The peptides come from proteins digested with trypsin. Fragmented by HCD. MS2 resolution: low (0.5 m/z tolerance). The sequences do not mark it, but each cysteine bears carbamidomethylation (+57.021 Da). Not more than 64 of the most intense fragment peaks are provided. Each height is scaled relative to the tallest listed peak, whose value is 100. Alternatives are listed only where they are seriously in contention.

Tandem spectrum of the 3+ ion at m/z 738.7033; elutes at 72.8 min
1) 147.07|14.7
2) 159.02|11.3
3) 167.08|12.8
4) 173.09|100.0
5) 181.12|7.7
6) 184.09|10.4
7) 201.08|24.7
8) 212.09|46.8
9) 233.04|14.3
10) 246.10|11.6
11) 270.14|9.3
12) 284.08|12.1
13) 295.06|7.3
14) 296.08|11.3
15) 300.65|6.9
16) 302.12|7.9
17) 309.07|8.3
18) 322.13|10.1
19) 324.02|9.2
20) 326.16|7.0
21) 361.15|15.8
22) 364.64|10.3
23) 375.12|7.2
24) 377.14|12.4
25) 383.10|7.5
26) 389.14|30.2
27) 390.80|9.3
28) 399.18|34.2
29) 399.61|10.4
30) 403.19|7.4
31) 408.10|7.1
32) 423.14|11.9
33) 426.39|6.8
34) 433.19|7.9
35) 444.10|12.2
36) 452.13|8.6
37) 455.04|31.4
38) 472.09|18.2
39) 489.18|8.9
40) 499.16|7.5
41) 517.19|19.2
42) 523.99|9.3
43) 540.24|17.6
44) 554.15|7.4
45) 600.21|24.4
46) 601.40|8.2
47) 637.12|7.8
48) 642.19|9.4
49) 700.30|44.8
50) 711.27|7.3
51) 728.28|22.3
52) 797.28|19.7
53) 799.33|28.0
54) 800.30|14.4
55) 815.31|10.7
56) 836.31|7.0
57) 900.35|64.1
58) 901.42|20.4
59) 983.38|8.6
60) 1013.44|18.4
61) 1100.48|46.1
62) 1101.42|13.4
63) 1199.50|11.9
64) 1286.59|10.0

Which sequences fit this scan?
SLPNPYQQSVSLTVCYMVK - very high, 99%

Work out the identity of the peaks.
147.07 is y(1), 173.09 is a(2), 201.08 is b(2), 246.10 is y(2), 270.14 is a(3), 377.14 is y(3), 499.16 is b(9)-H2O^2, 540.24 is y(4), 600.21 is y(10)^2, 700.30 is y(5), 799.33 is y(6), 900.35 is y(7), 901.42 is y(7) M+1, 1013.44 is y(8), 1100.48 is y(9), 1101.42 is y(9) M+1, 1199.50 is y(10), 1286.59 is y(11)